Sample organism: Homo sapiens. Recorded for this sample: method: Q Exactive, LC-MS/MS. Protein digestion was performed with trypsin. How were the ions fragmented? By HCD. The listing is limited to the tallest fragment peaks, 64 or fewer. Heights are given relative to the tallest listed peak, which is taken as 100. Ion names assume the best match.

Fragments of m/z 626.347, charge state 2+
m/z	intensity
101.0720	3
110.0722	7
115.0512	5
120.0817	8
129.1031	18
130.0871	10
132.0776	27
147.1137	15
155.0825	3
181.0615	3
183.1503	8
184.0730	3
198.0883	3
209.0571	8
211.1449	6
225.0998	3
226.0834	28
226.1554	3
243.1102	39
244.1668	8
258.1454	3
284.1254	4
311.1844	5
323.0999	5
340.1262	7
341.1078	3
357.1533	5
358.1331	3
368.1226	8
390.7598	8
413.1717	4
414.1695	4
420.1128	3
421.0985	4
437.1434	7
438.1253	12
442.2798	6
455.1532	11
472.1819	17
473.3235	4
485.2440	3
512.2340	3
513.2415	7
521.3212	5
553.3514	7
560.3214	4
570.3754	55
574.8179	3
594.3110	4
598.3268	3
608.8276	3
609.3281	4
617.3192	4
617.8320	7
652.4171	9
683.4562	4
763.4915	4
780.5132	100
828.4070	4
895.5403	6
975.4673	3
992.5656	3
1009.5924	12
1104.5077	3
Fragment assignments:
ion	m/z
imm. Q	101.07
y1-H2O	129.10
y1-NH3	130.09
y1	147.11
PG internal	155.08
PL-CO internal	183.15
PL internal	211.14
b2-H2O	225.10
b2-NH3	226.08
b2	243.11
PGR internal	311.18
b3-NH3	340.13
b3	357.15
y7++	390.76
b4-NH3	455.15
b4	472.18
y4	473.32
PLPGR internal	521.32
y5-NH3	553.35
y10-H2O++	560.32
y5	570.38
prec-NH3++	617.83
y6	683.46
y7-NH3	763.49
y7	780.51
y8	895.54
b9-NH3	975.47
y9-NH3	992.57
y9	1009.59
Peptide: NQNDPLPGRIK - firm
Molecular formula: C53H90N18O17
Backbone bonds with an ion: 7 of 10
From protein: Cold shock domain-containing protein E1 (CSDE1, O75534)
Taxon: Homo sapiens